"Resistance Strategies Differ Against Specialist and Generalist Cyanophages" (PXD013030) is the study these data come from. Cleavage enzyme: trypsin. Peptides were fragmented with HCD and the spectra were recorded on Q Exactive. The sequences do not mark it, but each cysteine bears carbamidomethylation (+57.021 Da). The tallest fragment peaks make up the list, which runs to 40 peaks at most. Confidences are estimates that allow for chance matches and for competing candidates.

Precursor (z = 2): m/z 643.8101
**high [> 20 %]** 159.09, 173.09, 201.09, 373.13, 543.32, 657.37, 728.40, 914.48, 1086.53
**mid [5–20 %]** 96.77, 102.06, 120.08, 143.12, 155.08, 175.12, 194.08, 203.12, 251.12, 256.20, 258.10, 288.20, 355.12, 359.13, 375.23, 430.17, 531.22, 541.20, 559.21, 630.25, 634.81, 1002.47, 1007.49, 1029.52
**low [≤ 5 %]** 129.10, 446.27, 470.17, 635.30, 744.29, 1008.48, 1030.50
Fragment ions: y1 +R (175.12), y2 +I (288.20), y3 +S (375.23), y4 +A (446.27), y5 +P (543.32), y6 +N (657.37), y7 +A (728.40), y8 +W (914.48), y9 +D (1029.52), y10 +G (1086.53), b2 +AE (201.09), b4 +GD (373.13), b5 +W (559.21), b6 +A (630.25), b7 +N (744.29), b4-H2O (355.12), b5-H2O (541.20), a2 (173.09), a5 (531.22), prec-H2O++ (634.81), prec-NH3++ (635.30), int. GDW (359.13), int. GDWA (430.17), immonium E (102.06), immonium W (159.09)
Top hit: AEGDWANPASIR - 0.99
Theoretical neutral mass: 1285.6051 Da
Precursor error: +0.4 ppm
Matched intensity: 83%
Bonds covered: 10 of 11
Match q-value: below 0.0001
Neutral mass: 1285.606 Da
Order not fixed by the main ion series: A1-E2